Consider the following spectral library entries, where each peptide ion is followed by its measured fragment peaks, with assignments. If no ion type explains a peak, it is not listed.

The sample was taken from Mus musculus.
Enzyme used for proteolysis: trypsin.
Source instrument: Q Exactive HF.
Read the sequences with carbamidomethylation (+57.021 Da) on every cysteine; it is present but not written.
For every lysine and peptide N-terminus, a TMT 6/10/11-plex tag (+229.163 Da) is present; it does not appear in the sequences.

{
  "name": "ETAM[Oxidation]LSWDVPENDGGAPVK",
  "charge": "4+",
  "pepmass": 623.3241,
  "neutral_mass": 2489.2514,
  "peak_list": {"159.0920": [33, "imm(W)"], "169.1338": [24, "internal VP-CO"], "197.1286": [7, "internal VP"], "199.1081": [16, "internal PE-CO"], "227.1030": [23, "internal PE"], "230.0776": [7, "internal ND"], "230.1705": [25, "tag ion"], "274.1188": [6, "internal SW"], "286.7025": [31, "y_3^2+"], "302.1140": [9, "internal WD"], "341.1459": [14, "internal PEN"], "359.2130": [9, "b_1"], "376.2762": [86, "y_1"], "389.1459": [7, "internal SWD"], "456.1730": [15, "internal PEND"], "460.2610": [15, "b_2"], "475.3451": [47, "y_2"], "503.3034": [6, "a_3"], "531.2987": [56, "b_3"], "572.3981": [100, "y_3"], "614.3352": [24, "b_4-CH4SO"], "643.4353": [7, "y_4"], "678.3344": [50, "b_4"], "727.4199": [11, "b_5-CH4SO"], "757.4780": [8, "y_6"], "791.4192": [18, "b_5"], "814.4506": [9, "b_6-CH4SO"], "860.4415": [8, "b_6-H2O"], "878.4510": [15, "b_6"], "1115.5598": [21, "b_8-CH4SO"], "1179.5579": [11, "b_8"]}
}
Certainty: secure, 99%

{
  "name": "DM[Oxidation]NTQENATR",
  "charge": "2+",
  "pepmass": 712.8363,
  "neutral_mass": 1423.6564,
  "peak_list": {"112.0874": [16, "imm(R-NH3)"], "158.0925": [22, "y_1-NH3"], "175.1193": [72, "y_1"], "230.1705": [86, "tag ion"], "259.1406": [15, "y_2-NH3"], "317.2025": [46, "a_1"], "345.1981": [45, "b_1"], "428.2349": [8, "b_2-CH4SO"], "461.2482": [34, "y_4"], "542.2789": [20, "b_3-CH4SO"], "643.3254": [15, "b_4-CH4SO"], "680.8381": [79, "precursor-CH4SO^2+"], "681.3398": [100, "precursor-CH4SO^2+ iso1"], "718.3492": [8, "y_6"], "771.3849": [17, "b_5-CH4SO"], "819.3954": [8, "y_7"], "900.4268": [13, "b_6-CH4SO"], "933.4398": [14, "y_8"], "1014.4668": [18, "b_7-CH4SO"], "1016.4766": [47, "y_9-CH4SO"]}
}
Certainty: secure, 99%

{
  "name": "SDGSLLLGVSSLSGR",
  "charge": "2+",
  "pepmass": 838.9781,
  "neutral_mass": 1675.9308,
  "peak_list": {"112.0875": [8, "imm(R-NH3)"], "158.0927": [18, "y_1-NH3"], "175.1192": [29, "y_1"], "230.1705": [100, "tag ion"], "289.2076": [10, "a_1"], "302.1466": [8, "y_3-NH3"], "317.2026": [9, "b_1"], "432.2297": [30, "b_2"], "548.2871": [10, "a_4"], "576.2837": [27, "b_4"], "661.3732": [15, "a_5"], "689.3681": [44, "b_5"], "762.4135": [12, "y_8"], "802.4526": [39, "b_6"], "875.4969": [13, "y_9"], "915.5381": [15, "b_7"], "972.5576": [22, "b_8"], "988.5809": [11, "y_10"], "1245.7167": [32, "y_13"]}
}
Certainty: secure, 99%

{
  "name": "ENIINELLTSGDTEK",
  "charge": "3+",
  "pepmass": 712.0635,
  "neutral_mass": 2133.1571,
  "peak_list": {"102.0556": [16, "imm(E)"], "145.0609": [4, "internal SG"], "161.0925": [4, "internal TS-CO"], "171.0767": [8, "internal TS-H2O"], "189.0872": [5, "internal TS"], "215.1397": [7, "internal LT"], "216.0984": [7, "internal NE-CO"], "226.0826": [15, "internal NE-H2O"], "228.1347": [8, "internal NI"], "230.1706": [43, "tag ion"], "244.0932": [24, "internal NE"], "357.1768": [6, "internal INE"], "359.2131": [9, "b_1"], "376.2763": [51, "y_1"], "473.2567": [41, "b_2"], "487.3075": [5, "y_2-H2O"], "505.3190": [24, "y_2"], "558.3461": [29, "a_3"], "586.3410": [100, "b_3"], "606.3670": [39, "y_3"], "671.4295": [5, "a_4"], "699.4258": [65, "b_4"], "721.3943": [14, "y_4"], "760.4054": [5, "y_5-H2O"], "778.4160": [28, "y_5"], "785.4720": [4, "a_5"], "813.4684": [50, "b_5"], "847.4390": [5, "y_6-H2O"], "865.4480": [21, "y_6"], "914.5167": [18, "a_6"], "925.4881": [4, "b_6-NH3"], "942.5115": [80, "b_6"], "948.4844": [4, "y_7-H2O"], "966.4963": [18, "y_7"], "1027.6051": [4, "a_7"], "1055.5962": [17, "b_7"], "1079.5817": [5, "y_8"]}
}
Certainty: secure, 99%